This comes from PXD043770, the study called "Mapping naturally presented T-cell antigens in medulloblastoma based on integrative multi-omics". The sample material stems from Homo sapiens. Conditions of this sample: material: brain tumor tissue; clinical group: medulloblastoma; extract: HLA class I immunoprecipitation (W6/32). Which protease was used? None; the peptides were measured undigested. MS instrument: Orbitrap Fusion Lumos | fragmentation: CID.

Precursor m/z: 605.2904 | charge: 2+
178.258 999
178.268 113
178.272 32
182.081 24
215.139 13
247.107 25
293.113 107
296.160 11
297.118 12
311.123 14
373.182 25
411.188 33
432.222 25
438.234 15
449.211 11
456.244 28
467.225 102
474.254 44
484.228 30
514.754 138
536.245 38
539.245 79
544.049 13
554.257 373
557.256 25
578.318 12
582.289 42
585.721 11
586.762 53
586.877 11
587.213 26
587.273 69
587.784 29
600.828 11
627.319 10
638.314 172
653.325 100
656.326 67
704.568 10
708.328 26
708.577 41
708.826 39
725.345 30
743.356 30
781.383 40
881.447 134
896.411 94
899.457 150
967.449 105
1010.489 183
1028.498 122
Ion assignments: {"y4": 554.257, "b9-H2O": 1010.489, "b6-H2O": 638.314, "b8": 899.457, "b9++": 514.754, "b8-H2O": 881.447, "b9": 1028.498, "y2-H2O": 293.113, "y8": 967.449, "y3": 467.225, "y5": 653.325, "y7": 896.411, "b5-H2O": 539.245, "b6": 656.326, "y6": 781.383, "y4-H2O": 536.245, "b4-H2O": 411.188, "b7": 743.356, "y8++": 484.228, "b7-H2O": 725.345, "b5": 557.256, "SRE internal": 373.182, "y1": 182.081, "y2": 311.123, "a2": 215.139, "b3-H2O": 296.160, "y3-H2O": 449.211}
Match: EIADQVSREY (confidence 99%)
Modifications: none; Monoisotopic mass: 1208.5673 Da; Precursor error: -0.9 ppm; Matched intensity: 57%; Bonds covered: 8 of 9; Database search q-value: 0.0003; Source protein: Intraflagellar transport protein 172 homolog (IFT172, Q9UG01); Protein positions: 665-674; Organism: Homo sapiens; Order taken from the database: E1-I2